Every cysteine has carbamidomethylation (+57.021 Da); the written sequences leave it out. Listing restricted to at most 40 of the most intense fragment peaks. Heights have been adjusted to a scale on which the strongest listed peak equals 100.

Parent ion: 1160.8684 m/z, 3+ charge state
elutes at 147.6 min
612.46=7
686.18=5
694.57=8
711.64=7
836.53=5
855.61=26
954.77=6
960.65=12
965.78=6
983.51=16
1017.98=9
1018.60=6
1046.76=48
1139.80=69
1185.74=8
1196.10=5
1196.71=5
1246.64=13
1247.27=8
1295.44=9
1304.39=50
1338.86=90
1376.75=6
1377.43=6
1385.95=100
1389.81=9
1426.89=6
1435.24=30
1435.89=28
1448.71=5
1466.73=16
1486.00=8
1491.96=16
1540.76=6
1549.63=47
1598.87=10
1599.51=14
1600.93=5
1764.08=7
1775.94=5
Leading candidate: ANVVDIVYDTIWGDSEDTVQTEHVGEDTASSK (0.90)
Theoretical neutral mass: 3479.5852 Da
Precursor mass error: -0.5 ppm
Matched intensity: 62%
Bonds covered: 12 of 31
From protein: Quaternary amine transport ATP-binding protein (opuCA, A0A0H3KAE1)
Position in protein: 358-389
Neutral mass: 3479.583 Da
Residues whose order the peaks leave open: A1-V3, S15-K32
Assignments:
612.46=7 b6
686.18=5 none
694.57=8 b7-NH3
711.64=7 b7
836.53=5 none
855.61=26 none
954.77=6 none
960.65=12 y18²⁺
965.78=6 none
983.51=16 none
1017.98=9 y19²⁺
1018.60=6 none
1046.76=48 y20²⁺
1139.80=69 y21²⁺
1185.74=8 b11-H2O
1196.10=5 y22²⁺
1196.71=5 none
1246.64=13 y23²⁺
1247.27=8 none
1295.44=9 none
1304.39=50 y24²⁺
1338.86=90 none
1376.75=6 y25-H2O²⁺
1377.43=6 none
1385.95=100 y25²⁺
1389.81=9 b12
1426.89=6 none
1435.24=30 y26²⁺
1435.89=28 none
1448.71=5 none
1466.73=16 none
1486.00=8 b27-H2O²⁺
1491.96=16 y27²⁺
1540.76=6 none
1549.63=47 y28²⁺
1598.87=10 y29²⁺
1599.51=14 none
1600.93=5 none
1764.08=7 none
1775.94=5 none

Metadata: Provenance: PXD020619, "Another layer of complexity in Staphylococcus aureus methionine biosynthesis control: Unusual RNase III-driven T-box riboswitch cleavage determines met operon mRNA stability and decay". The sample was sourced from Staphylococcus aureus subsp. aureus str. Newman. Conditions of this sample: strain: Newman; material: cells; medium: chemically defined medium without methionine; treatment: methionine addition after methionine deprivation; dose: 10 mM methionine; time: 240 min after methionine addition; method: Orbitrap Elite, label-free. The digest was prepared with trypsin. The fragments were produced by CID. Expect fragment mass errors of up to 0.5 m/z.